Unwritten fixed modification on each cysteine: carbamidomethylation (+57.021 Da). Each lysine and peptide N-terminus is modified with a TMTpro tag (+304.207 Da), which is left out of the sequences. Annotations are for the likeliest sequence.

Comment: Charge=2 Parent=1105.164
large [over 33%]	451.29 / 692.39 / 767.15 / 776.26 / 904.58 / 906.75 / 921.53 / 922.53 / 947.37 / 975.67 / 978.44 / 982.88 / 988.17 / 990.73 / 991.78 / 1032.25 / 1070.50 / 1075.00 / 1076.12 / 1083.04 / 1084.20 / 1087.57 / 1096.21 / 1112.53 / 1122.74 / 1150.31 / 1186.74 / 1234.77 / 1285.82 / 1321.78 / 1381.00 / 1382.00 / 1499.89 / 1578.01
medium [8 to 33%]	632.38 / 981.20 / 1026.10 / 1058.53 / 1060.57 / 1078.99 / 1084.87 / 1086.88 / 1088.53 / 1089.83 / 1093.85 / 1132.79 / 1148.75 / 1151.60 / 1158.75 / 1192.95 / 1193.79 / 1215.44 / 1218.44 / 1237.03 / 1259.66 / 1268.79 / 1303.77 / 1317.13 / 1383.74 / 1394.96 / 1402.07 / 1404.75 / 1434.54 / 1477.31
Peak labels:
451.29 y1
632.38 b3
692.39 y3
906.75 y5
975.67 b6
1096.21 p-H2O^2
1234.77 y8
1303.77 b9
1404.75 b10
1578.01 y11
Call: EVVTLEQTVTLLQK
Probability correct: 99%
Elemental formula: C87[13C]14H175N19[15N]4O30
Explained intensity: 14%
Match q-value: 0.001
Protein: Progesterone-induced-blocking factor 1 (PIBF1, Q8WXW3)
Residues: 305-318
Protein's organism: Homo sapiens
Measured neutral mass: 2208.313 Da
Residues the ladder does not order: E1-V3, T4-E6, Q7-V9, L12-Q13

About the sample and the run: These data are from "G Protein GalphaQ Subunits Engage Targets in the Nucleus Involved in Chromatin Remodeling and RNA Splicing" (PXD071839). The sample was taken from Homo sapiens. Protein cleavage by trypsin. Measured on Orbitrap Fusion (CID). Fragment masses are of low resolution, good to about 0.5 m/z.